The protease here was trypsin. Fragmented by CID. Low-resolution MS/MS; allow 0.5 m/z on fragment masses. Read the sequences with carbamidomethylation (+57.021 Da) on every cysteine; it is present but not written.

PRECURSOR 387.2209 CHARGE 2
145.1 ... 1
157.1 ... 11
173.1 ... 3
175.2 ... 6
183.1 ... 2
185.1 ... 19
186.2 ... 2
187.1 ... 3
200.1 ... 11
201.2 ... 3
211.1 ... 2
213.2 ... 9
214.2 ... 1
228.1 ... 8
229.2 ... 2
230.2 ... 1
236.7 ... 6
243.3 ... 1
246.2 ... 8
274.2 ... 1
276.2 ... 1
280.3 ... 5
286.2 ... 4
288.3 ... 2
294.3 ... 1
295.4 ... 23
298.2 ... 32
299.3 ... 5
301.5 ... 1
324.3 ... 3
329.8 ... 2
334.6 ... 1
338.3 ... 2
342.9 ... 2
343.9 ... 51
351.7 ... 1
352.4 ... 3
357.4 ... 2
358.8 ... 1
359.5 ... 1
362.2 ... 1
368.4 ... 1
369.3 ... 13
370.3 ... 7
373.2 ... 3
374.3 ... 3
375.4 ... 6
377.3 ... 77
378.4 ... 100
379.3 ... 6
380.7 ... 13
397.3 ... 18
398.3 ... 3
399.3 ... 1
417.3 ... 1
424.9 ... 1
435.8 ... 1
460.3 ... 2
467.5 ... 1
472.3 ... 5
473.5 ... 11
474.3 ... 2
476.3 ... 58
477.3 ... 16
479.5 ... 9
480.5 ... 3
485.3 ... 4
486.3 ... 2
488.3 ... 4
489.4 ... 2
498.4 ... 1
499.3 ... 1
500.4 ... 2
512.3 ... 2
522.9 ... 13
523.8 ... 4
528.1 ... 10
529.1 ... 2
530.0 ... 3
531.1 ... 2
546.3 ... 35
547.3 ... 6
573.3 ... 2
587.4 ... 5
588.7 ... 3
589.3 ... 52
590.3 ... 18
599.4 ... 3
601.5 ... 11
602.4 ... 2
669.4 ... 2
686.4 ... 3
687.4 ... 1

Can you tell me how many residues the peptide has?
7 residues long.

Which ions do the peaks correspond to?
a2 or y1-H2O 157.1; y1 175.2; b2 185.1; y2-H2O 228.1; y2 246.2; y5++ 295.4; b3 298.2; y6++ 343.9; a4 369.3; y3 377.3; p-H2O++ 378.4; b4 397.3; b4 13C 398.3; y4 476.3; y4 13C 477.3; y5 589.3; y5 13C 590.3; b6 599.4; y6 686.4; y6 13C 687.4

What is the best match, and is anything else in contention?
SPLVMAR 0.99

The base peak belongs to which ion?
The signal at m/z 378.4 is annotated p-H2O++: the whole peptide after loss of water.

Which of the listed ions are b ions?
b2, b3, b4 and b6.